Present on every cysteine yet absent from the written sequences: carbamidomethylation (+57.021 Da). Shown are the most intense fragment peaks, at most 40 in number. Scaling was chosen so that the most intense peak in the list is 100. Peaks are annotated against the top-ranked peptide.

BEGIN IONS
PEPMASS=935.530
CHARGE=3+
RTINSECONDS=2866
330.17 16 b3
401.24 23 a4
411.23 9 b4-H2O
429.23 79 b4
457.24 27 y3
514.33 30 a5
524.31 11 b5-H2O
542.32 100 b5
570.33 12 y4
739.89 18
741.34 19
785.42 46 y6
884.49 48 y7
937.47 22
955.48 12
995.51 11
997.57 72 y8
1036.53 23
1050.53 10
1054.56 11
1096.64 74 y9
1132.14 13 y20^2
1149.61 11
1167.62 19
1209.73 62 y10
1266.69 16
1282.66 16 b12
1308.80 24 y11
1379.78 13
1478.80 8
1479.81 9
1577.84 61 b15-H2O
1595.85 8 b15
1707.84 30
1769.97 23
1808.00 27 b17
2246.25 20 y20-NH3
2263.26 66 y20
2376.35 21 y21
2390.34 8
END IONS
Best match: ITDVIPSEAINELTVLVLVNTIYFK, probability 99%
Chemical formula: C131H214N28O39; Calculated monoisotopic mass: 2803.5623 Da; Cleavages seen: 12 of 24; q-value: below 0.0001; Stretches of unproven order: I1-D3, P6-E12, L13-T14, N20-T21, Y23-K25

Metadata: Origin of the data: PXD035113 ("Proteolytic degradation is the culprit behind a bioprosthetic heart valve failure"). organism=Homo sapiens. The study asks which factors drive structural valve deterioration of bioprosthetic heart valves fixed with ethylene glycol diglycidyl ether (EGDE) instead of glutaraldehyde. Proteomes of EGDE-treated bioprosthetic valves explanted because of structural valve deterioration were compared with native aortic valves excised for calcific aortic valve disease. Proteolysis: trypsin. Mass spectrometer used: maXis.